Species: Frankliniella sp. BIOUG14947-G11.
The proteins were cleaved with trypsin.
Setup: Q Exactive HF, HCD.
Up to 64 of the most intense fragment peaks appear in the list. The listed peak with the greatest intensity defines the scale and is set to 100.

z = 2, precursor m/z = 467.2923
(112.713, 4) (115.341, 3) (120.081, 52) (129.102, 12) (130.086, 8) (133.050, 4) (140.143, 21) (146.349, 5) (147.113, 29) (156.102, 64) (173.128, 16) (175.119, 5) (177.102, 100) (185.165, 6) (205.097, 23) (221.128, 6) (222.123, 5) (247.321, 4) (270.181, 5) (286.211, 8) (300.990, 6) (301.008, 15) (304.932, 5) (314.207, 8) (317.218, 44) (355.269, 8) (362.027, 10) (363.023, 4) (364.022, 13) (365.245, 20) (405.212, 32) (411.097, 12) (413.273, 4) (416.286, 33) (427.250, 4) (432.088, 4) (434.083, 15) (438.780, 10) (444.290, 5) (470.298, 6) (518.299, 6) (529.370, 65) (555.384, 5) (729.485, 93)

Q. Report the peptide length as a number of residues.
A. It has 8 residues.

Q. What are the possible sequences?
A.
1) GFK[+72.0211]LVGLK (90%)

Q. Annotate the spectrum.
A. 177.102 (a2); 729.485 (y6); 529.370 (y5); 120.081 (imm F); 317.218 (y3); 416.286 (y4); 405.212 (b3); 147.113 (y1); 205.097 (b2); 365.245 (y6(2+)); 129.102 (y1-H2O); 438.780 (y7(2+)); 314.207 (int(K[+72.0211]L)); 130.086 (y1-NH3); 286.211 (int(K[+72.0211]L-CO)); 470.298 (int(K[+72.0211]LVG)); 518.299 (b4); 270.181 (int(LVG)); 413.273 (int(K[+72.0211]LV))